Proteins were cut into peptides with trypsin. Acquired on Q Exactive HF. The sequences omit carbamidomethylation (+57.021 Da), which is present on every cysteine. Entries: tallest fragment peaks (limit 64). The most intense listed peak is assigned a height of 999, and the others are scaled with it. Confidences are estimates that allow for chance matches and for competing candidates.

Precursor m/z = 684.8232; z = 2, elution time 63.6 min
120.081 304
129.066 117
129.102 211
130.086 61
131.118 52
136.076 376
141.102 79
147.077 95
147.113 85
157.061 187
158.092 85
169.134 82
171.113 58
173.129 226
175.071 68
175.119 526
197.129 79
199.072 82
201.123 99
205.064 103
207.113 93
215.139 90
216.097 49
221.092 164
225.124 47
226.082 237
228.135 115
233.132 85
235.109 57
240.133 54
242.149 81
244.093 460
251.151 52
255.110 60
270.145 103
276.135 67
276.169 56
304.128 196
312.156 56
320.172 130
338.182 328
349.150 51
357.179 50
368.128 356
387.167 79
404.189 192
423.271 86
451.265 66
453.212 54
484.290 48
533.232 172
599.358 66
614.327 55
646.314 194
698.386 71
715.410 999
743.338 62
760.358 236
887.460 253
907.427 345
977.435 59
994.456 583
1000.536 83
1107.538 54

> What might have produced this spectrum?
SSSLSFNLENDR [0.99]

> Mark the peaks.
175.12 y1+ | 404.19 y3+ | 533.23 y4+ | 646.31 y5+ | 760.36 y6+ | 907.43 y7+ | 994.46 y8+ | 1107.54 y9+ | 175.07 b2+ | 158.09 y1-NH3+ | 387.17 y3-NH3+ | 743.34 y6-NH3+ | 977.44 y8-NH3+ | 157.06 b2-H2O+ | 244.09 b3-H2O+ | 357.18 b4-H2O+ | 147.08 a2+ | 349.15 SFN internal | 120.08 imm F
Apparently also in the isolation window: YGM(ox)IGDPTGALTR/2 at m/z 684.33, with 221.09 b2+ | 276.17 y2+ | 368.13 b3+ | 715.41 y7+ | 887.46 y9+ | 1000.54 y10+